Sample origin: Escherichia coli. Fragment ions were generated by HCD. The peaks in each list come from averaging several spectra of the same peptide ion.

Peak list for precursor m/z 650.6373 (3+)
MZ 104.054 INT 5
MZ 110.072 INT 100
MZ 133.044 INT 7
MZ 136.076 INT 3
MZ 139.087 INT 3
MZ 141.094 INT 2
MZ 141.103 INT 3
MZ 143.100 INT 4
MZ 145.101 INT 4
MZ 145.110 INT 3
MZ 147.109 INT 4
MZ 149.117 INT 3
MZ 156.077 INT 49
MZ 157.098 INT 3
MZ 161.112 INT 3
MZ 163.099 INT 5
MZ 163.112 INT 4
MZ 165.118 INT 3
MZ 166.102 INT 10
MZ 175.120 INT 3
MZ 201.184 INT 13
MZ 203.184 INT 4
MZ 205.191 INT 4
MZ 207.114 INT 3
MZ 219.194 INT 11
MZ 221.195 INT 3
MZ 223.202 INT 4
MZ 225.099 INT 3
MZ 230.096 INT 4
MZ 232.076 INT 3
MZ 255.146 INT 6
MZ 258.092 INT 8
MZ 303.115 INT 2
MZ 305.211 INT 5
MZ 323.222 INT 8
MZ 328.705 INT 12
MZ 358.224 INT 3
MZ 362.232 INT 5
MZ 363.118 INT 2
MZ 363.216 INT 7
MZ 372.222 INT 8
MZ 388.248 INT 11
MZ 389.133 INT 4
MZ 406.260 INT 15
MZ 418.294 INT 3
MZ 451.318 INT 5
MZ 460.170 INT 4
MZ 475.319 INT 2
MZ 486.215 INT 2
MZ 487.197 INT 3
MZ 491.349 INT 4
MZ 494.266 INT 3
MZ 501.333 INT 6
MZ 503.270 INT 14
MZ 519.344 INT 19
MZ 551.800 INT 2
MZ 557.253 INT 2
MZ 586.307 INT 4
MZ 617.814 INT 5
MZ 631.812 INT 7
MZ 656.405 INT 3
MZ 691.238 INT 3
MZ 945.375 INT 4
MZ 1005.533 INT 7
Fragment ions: y1 +H = 156.077 | y2 +V = 255.146 | y4 +C[+57.0215]A = 486.215 | y5 +A = 557.253 | y8 +PC[+57.0215]M = 945.375 | b1 +[+304.2054]-T = 406.260 | b2 +I = 519.344 | b3 +H = 656.405 | b3^2 = 328.705 | b4^2 +S = 372.222 | b6 +FD = 1005.533 | b6^2 = 503.270 | b7^2 +P = 551.800 | b8^2 +C[+57.0215] = 631.812 | b2-18 = 501.333 | b4-18^2 = 363.216 | b6-18^2 = 494.266 | a2 = 491.349 | int HS = 225.099 | int PC[+57.0215]-28 = 230.096 | int AC[+57.0215] = 232.076 | int PC[+57.0215] = 258.092 | int AC[+57.0215]A = 303.115 | int C[+57.0215]MA = 363.118 | int PC[+57.0215]M = 389.133 | int PC[+57.0215]MA = 460.170 | int HSFD = 487.197 | int PC[+57.0215]MAC[+57.0215]A = 691.238 | immonium M = 104.054 | immonium H = 110.072 | immonium C(cam) = 133.044 | cleaved tag = 305.211
Leading candidate: [+304.2054]-TIHSFDPC[+57.0215]MAC[+57.0215]AVH
Confidence in the match: 0.99
Mods: an iTRAQ 8-plex tag on the N-terminus, carbamidomethylation on C8 and carbamidomethylation on C11; Calculated mass: 1948.8901 Da; Cleavages seen: 11 of 13; Protein: Hydrogenase-2 large chain (hybC, P0ACE0); Protein's organism: Escherichia coli